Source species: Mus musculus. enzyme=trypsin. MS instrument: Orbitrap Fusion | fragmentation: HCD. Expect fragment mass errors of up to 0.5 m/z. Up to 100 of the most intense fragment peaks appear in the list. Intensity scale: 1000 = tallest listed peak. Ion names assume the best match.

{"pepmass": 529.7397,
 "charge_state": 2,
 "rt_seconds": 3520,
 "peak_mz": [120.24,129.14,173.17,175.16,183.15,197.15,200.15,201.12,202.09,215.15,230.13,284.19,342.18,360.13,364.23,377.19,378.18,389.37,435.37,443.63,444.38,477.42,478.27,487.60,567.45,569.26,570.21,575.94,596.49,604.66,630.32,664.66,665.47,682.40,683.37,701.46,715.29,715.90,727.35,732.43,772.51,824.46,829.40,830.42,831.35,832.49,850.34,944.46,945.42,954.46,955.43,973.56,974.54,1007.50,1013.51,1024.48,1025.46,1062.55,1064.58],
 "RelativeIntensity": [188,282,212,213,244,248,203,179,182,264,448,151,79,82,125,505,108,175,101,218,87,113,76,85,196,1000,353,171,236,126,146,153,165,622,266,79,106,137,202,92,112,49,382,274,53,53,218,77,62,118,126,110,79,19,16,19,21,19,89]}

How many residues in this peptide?
The peptide has 9 residues.

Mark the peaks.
[(175.16, "y1"), (569.26, "y5"), (682.40, "y6"), (829.40, "y7"), (944.46, "y8"), (230.13, "b2"), (377.19, "b3"), (360.13, "b3-NH3"), (202.09, "a2"), (120.24, "imm(F)"), (378.18, "b3 isotope"), (570.21, "y5 isotope"), (683.37, "y6 isotope")]

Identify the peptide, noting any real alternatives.
#1 NDFLGSFCR (0.99)

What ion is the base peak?
The ion at m/z 569.26 is y5, corresponding to the last 5 residues (GSFCR), charge 1+.

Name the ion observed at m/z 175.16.
Identity of m/z 175.16: y1 - the last residue (R), charge 1+.

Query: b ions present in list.
b2 and b3.